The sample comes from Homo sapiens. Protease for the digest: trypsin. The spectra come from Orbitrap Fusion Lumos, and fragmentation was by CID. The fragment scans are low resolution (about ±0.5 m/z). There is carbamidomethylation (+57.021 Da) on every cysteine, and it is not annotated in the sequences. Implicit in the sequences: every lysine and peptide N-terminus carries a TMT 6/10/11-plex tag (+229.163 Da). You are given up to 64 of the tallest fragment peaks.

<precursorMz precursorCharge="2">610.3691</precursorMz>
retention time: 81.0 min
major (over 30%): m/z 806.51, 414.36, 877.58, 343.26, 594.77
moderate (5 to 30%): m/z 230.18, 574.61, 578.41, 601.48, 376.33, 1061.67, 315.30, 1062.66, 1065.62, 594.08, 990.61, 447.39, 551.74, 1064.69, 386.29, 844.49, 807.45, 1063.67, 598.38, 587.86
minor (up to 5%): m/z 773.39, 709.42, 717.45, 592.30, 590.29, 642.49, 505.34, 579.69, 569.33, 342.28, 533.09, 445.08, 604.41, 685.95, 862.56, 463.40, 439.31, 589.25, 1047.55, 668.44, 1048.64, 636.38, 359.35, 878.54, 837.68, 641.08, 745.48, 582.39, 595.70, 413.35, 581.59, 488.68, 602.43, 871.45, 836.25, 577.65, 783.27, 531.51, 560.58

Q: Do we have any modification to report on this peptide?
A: None to report.

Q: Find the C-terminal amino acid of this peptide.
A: K, that is, lysine.

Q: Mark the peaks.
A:
y1 376.33
y2 447.39
y3 578.41
y4 709.42
y5 806.51
y6 877.58
y6^2+ 439.31
b1 343.26
b2 414.36
b4 642.49
b5 773.39
b6 844.49
y1-17 359.35
a1 315.30
a2 386.29
a5 745.48
parent-18^2+ 601.48
y5 13C 807.45
y6 13C 878.54

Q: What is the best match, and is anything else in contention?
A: IAPMMAK [99%]

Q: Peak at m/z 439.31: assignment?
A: Ion y6^2+ is the peak at m/z 439.31: the last 6 residues (APMMAK), charge 2+.

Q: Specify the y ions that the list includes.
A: y1, y2, y3, y4, y5 and y6.